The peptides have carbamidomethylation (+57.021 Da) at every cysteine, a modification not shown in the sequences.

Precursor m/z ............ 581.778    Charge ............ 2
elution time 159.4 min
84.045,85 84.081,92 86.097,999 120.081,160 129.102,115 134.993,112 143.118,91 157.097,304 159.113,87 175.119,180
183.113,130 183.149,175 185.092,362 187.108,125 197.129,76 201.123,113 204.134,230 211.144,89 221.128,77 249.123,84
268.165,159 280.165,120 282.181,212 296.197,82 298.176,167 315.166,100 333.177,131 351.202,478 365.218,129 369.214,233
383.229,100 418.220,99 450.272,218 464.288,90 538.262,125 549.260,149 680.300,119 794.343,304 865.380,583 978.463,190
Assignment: SPIANMMGWR (99%)
PTMs: none | Formula: C50H79N15O13S2 | Calculated monoisotopic mass: 1161.5423 Da | Intensity explained: 65% | Bond coverage: 8 of 9 | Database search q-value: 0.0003 | Measured neutral mass: 1161.541 Da
Assigned peaks:
ion	m/z
Imm-L/I	86.097
a2	157.097
y1	175.119
internal PI-CO	183.149
b2	185.092
internal PI	211.144
b3-H2O	280.165
internal PIA	282.181
b3	298.176
b4-H2O	351.202
b4	369.214
y3	418.220
y9(2+)	538.262
y4	549.260
y5	680.300
y6	794.343
y7	865.380
y8	978.463

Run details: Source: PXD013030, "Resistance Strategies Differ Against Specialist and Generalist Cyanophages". Experimental condition: organism: Synechococcus; treatment: cyanophage infection. Peptides were generated by digestion with trypsin. Instrument: Q Exactive (fragmentation by HCD).